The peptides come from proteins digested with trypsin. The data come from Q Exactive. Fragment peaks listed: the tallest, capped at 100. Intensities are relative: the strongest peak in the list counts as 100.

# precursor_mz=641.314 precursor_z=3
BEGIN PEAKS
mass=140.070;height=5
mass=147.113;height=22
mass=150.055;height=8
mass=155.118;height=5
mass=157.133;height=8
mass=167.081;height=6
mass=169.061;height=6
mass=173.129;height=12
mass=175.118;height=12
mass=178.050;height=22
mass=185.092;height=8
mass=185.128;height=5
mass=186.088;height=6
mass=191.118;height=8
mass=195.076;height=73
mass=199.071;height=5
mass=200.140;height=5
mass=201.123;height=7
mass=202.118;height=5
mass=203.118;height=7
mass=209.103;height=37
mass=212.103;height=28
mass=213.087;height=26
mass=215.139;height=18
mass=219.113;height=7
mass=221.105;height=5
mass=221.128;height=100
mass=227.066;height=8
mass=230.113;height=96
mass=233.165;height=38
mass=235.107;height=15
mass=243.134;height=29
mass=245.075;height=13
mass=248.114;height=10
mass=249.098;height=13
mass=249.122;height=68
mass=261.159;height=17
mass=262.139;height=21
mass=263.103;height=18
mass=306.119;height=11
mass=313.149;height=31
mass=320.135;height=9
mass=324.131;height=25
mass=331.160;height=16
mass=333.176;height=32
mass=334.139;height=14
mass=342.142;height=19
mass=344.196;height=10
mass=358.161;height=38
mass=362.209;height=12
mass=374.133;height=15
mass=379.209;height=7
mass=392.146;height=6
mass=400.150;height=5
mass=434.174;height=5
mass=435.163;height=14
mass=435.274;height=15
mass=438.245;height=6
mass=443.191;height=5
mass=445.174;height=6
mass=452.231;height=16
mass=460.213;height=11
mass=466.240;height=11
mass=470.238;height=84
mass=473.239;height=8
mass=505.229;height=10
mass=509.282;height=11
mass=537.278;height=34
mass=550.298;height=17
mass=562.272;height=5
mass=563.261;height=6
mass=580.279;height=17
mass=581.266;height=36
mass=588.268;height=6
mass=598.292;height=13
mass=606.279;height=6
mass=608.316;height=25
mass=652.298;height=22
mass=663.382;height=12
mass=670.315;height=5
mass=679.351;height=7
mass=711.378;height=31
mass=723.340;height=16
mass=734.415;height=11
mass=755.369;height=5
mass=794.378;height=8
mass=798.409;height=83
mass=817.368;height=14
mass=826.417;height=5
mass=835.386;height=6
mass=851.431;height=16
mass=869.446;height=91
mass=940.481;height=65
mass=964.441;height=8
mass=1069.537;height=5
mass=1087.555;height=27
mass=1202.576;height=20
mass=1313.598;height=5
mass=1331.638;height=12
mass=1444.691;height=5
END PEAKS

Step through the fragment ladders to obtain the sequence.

Precursor: m/z 641.314; charge: 3+; neutral mass: 1920.920 Da.

y fragments, read from the C-terminus, starting with one water and one proton (19.018):
y1 147.113: +128.095 = K
y2 262.139: +115.026 = D
y3 333.176: +71.037 = A
y4 470.238: +137.062 = H
y5 598.292: +128.054 = Q
y6 711.378: +113.086 = L/I
y7 798.409: +87.031 = S
y8 869.446: +71.037 = A
y9 940.481: +71.035 = A
y10 1087.555: +147.074 = F
y11 1202.576: +115.021 = D
Last y ion to whole peptide (MH+): 719.35 = a gap, not read here

b ions in order from the N-terminus, measured from a proton (1.007):
b2 230.113: +229.106 = a gap (could be Q + T, in either order)
b3 331.160: +101.047 = T
b? 835.386: +504.226 = a gap, not read here

Given the precursor mass, the b ion at 331.160 and the y ion at 1202.576 break bonds that are 389.20 apart: a gap, not read here

These steps get as far as <gap 229.106>T<gap 389.20>DFAASLQHADK, leaving the gaps open. Mass does not tell L from I, so L stands for either.

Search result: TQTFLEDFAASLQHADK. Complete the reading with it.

TQ weighs 229.106, for the gap of 229.106.
FLE weighs 389.195, for the gap of 389.20.
Whole peptide: calculated 1920.922 Da, measured 1920.920.

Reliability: 99%
Fragment matches: y1 = 147.113, internal SL-CO = 173.129, internal FA-CO = 191.118, internal SL = 201.123, a2 = 202.118, internal HA = 209.103, b2-H2O = 212.103, b2-NH3 = 213.087, internal LE-CO = 215.139, internal FA = 219.113, internal TF-CO = 221.128, internal ED-H2O = 227.066, b2 = 230.113, internal FL-CO = 233.165, internal DF-CO = 235.107, internal LE = 243.134, internal ED = 245.075, internal TF = 249.122, internal FL = 261.159, y2 = 262.139, internal DF = 263.103, b3-H2O = 313.149, internal HAD = 324.131, b3 = 331.160, y3 = 333.176, internal DFA = 334.139, internal TFL-H2O = 344.196, internal LED = 358.161, internal TFL = 362.209, internal EDF-H2O = 374.133, internal LQH = 379.209, internal EDF = 392.146, internal SLQH = 466.240, y4 = 470.238, internal FLED = 505.229, y5-H2O = 580.279, y5-NH3 = 581.266, y5 = 598.292, y6 = 711.378, y7 = 798.409, b7-H2O = 817.368, b7 = 835.386, y8-H2O = 851.431, y8 = 869.446, y9 = 940.481, b8-H2O = 964.441, y10-H2O = 1069.537, y10 = 1087.555, y11 = 1202.576
Likely co-fragmented peptide: ALTETNGDMEQAIDFLR, charge 3, m/z 641.97; its peaks: y1 = 175.118, b2 = 185.128, y3 = 435.274, y4 = 550.298, y5 = 663.382, y6 = 734.415